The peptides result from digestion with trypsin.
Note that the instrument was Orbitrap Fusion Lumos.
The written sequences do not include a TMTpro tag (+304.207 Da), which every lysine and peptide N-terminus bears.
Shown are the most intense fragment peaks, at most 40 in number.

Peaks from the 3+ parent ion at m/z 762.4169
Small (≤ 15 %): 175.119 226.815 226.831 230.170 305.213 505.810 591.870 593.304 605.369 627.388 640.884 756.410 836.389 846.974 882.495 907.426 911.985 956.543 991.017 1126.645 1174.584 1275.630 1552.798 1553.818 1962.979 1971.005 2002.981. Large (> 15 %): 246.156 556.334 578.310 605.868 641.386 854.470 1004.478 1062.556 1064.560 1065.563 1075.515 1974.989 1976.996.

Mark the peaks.
175.119	y(1)
246.156	y(2)
593.304	y(5)
836.389	y(8)
907.426	y(9)
1004.478	y(10)
1075.515	y(11)
1174.584	y(12)
1275.630	y(13)
854.470	y(14)^2
911.985	y(15)^2
578.310	b(3)
505.810	b(4)^2
556.334	b(5)^2
605.868	b(6)^2
641.386	b(7)^2
846.974	b(12)^2
882.495	b(13)^2
756.410	p-H2O^3
305.213	intact tag

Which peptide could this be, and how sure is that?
{"GTDKTVAPAGGEAFEAR": "99%"}

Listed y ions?
y1, y2, y5, y8, y9, y10, y11, y12, y13, y14 and y15.

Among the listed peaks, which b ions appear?
b3, b4, b5, b6, b7, b12 and b13.

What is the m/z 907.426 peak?
m/z 907.426: y(9), the last 9 residues (AGGEAFEAR), charge 1+.